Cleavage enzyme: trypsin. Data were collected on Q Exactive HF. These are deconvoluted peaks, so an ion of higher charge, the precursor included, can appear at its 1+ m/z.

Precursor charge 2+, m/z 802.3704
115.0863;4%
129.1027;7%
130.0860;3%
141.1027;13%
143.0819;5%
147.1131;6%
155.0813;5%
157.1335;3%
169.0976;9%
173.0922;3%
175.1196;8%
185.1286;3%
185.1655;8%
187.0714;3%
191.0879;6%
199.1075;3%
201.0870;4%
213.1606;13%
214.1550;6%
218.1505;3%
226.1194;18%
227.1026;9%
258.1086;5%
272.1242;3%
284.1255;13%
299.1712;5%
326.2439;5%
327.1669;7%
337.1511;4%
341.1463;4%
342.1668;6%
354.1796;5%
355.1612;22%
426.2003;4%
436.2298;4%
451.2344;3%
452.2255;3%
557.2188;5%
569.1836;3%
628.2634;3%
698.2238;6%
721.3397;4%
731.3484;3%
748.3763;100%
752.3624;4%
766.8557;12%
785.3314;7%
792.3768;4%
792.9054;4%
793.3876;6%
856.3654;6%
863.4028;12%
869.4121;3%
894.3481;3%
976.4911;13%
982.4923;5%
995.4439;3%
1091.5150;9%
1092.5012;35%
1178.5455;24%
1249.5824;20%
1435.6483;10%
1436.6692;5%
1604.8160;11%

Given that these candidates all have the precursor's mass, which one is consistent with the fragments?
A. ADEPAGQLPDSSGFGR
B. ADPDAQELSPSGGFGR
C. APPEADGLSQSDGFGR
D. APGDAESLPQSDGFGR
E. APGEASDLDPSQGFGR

Candidate E, APGEASDLDPSQGFGR. Ion matches (b and y): 4 for A, 5 for B, 5 for C, 10 for D and 16 for E.

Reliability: 99%
Annotation: 141.1027 -> a2; 155.0813 -> int(PG); 169.0976 -> b2; 173.0922 -> int(EA-CO); 175.1196 -> y1; 187.0714 -> int(GE); 201.0870 -> int(EA); 226.1194 -> b3; 258.1086 -> int(GEA); 284.1255 -> int(PGE); 327.1669 -> a4; 337.1511 -> b4-H2O; 355.1612 -> b4; 426.2003 -> b5; 436.2298 -> y4; 557.2188 -> int(PGEASD); 628.2634 -> b7; 731.3484 -> y7-NH3; 748.3763 -> y7; 766.8557 -> y15++; 856.3654 -> b9; 863.4028 -> y8; 976.4911 -> y9; 1091.5150 -> y10; 1178.5455 -> y11; 1249.5824 -> y12; 1435.6483 -> y14